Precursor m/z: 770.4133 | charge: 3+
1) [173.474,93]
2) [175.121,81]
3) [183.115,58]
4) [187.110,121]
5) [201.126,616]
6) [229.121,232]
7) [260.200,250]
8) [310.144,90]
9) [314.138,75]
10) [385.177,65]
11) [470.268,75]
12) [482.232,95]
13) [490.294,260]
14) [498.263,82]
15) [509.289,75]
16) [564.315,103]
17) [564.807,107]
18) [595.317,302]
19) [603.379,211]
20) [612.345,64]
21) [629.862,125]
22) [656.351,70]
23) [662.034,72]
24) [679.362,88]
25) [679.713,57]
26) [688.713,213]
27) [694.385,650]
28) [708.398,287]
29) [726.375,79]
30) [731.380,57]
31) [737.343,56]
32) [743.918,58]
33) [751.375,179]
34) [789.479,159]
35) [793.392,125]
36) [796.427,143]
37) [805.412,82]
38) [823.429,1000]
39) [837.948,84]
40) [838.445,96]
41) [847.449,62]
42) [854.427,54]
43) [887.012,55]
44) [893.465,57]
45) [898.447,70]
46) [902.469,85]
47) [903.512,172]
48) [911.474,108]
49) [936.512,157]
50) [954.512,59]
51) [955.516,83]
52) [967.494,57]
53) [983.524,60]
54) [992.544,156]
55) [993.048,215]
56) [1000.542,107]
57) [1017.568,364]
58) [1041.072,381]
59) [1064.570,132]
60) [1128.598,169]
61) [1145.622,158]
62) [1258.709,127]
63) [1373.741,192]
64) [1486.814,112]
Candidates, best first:
- DLPPDTALLDLQNNK[Carboxymethyl]ITEIK [75%]
- none of these [25%]
Fragment matches:
  201.126 a2
  229.121 b2
  260.200 y2
  310.144 PPD internal
  314.138 PDT internal
  385.177 PDTA internal
  470.268 LDLQ internal
  482.232 PPDTA internal
  490.294 y4
  498.263 PDTAL internal
  509.289 y8(2+)
  564.315 y9-H2O(2+)
  564.807 y9-NH3(2+)
  595.317 PPDTAL internal
  603.379 y5
  629.862 y10(2+)
  662.034 y17(3+)
  694.385 y18(3+)
  743.918 y12(2+)
  789.479 y6
  805.412 b8-H2O
  823.429 b8
  936.512 b9
  992.544 y17(2+)
  993.048 y17(2+) M+1
  1000.542 y8-NH3
  1017.568 y8
  1041.072 y18(2+)
  1128.598 y9-NH3
  1145.622 y9
  1258.709 y10
  1373.741 y11
  1486.814 y12

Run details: The sample derives from Sus scrofa. Recorded for this sample: material: small intestinal submucosa; treatment: decellularized (commercial). Proteolysis: trypsin. Instrument | Orbitrap Fusion.